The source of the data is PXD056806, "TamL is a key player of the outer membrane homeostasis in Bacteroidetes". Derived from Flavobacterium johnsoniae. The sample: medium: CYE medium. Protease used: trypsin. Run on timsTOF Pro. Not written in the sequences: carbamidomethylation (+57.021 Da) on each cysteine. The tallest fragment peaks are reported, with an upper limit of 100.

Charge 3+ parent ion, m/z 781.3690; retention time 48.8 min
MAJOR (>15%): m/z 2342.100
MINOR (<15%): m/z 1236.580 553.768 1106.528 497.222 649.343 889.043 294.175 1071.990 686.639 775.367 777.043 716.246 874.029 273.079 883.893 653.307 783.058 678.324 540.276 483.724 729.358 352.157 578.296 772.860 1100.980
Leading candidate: KASAGYYDHLPTSGNMAGQAFR
P(correct): 60%
Not ruled out: other 40%
Peak assignments: {"497.222": "b9 2+", "553.768": "b10 2+", "578.296": "b6", "649.343": "y6", "772.860": "b15-H2O 2+", "775.367": "prec-H2O 3+", "1071.990": "y20 2+", "1106.528": "b10", "1236.580": "y12", "2342.100": "prec"}